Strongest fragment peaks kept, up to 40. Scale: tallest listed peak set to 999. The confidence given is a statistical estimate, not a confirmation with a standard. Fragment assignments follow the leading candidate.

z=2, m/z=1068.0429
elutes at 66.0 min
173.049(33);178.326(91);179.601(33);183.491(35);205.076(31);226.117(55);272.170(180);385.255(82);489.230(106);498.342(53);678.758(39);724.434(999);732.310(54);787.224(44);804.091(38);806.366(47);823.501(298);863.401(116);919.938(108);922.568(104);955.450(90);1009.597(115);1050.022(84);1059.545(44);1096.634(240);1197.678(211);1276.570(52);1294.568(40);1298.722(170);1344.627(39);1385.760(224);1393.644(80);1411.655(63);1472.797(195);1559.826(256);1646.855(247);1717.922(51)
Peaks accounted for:
- 272.170: y2+ +PR
- 385.255: y3+ +L
- 498.342: y4+ +L
- 724.434: y6+ +PE
- 823.501: y7+ +V
- 922.568: y8+ +V
- 1009.597: y9+ +S
- 1096.634: y10+ +S
- 1197.678: y11+ +T
- 1298.722: y12+ +T
- 1385.760: y13+ +S
- 1472.797: y14+ +S
- 1559.826: y15+ +S
- 1646.855: y16+ +S
- 489.230: b5+
- 1411.655: b15+
- 732.310: b8-H2O+
- 1294.568: b14-H2O+
- 1393.644: b15-H2O+
- 1059.545: p-NH3++
Possible sequences: {"TTTNASSSSTTSSVVPELLPR": "99%"}
Mods: none
Elemental formula: C88H151N25O36
Error: -1.9 ppm
Explained intensity: 79%
Backbone bonds with an ion: 14 of 20
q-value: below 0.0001
Source protein: CUE domain-containing protein (FGENESH: predicted gene_7.246, A0A0K3CHN6)
Location: 275-295
Neutral mass: 2134.071 Da
Order not fixed by the main ion series: T1-A5, P16-E17, P20-R21

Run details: Species in the dataset: Yarrowia lipolytica and Rhodotorula toruloides. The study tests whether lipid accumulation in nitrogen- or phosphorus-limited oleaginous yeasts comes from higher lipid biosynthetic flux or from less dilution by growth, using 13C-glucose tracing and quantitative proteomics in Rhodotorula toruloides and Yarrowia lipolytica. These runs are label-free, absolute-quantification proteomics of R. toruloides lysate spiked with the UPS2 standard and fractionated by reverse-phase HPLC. Conditions of this sample: strain: IFO0880; material: cells; method: label-free data-dependent acquisition, Orbitrap Fusion Lumos. Protein cleavage by trypsin. The technique used to fragment the peptides was HCD.